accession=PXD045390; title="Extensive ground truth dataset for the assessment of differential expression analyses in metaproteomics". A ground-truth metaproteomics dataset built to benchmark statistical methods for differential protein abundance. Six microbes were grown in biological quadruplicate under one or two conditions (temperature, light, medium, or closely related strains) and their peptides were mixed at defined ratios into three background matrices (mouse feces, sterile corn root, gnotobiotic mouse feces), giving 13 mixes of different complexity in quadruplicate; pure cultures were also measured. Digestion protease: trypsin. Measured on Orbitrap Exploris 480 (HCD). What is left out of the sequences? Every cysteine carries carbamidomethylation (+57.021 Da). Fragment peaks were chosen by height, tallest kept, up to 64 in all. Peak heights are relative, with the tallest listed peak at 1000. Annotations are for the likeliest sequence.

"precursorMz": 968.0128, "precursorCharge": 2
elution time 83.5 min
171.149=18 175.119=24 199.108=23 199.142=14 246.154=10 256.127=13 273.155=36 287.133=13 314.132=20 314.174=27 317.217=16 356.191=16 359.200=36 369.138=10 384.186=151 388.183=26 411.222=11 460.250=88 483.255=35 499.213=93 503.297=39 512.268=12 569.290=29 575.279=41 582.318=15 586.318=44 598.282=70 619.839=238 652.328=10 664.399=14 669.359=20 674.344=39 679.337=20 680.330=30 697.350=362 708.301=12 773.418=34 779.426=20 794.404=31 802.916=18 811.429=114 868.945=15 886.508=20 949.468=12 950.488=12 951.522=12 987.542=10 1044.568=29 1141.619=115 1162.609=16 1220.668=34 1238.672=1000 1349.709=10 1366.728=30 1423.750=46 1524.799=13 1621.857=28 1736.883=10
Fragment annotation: a2 = 171.15, y1 = 175.12, internal PT = 199.11, b2 = 199.14, internal PTG = 256.13, internal TGQ = 287.13, internal DPT = 314.13, b3 = 314.17, y3 = 359.20, internal PTGQ = 384.19, b4 = 411.22, y4 = 460.25, b5 = 512.27, b6 = 569.29, y5 = 575.28, y12²⁺ = 619.84, a7 = 669.36, y6 = 674.34, b7-H2O = 679.34, b7-NH3 = 680.33, b7 = 697.35, y7 = 773.42, b8 = 794.40, y16-NH3²⁺ = 802.92, y16²⁺ = 811.43, y17²⁺ = 868.95, y8 = 886.51, y9 = 987.54, y10 = 1044.57, y11 = 1141.62, b12 = 1162.61, y12-H2O = 1220.67, y12 = 1238.67, y13-NH3 = 1349.71, y13 = 1366.73, y14 = 1423.75, y15 = 1524.80, y16 = 1621.86, y17 = 1736.88
Sequences that fit:
  VVDPTGQPPGTIVVDTPSR (confidence 0.99)
Share of listed intensity explained: 85%
Bond coverage: 16 of 18
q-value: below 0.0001
Measured neutral mass: 1934.011 Da
Stretches of unproven order: P17-S18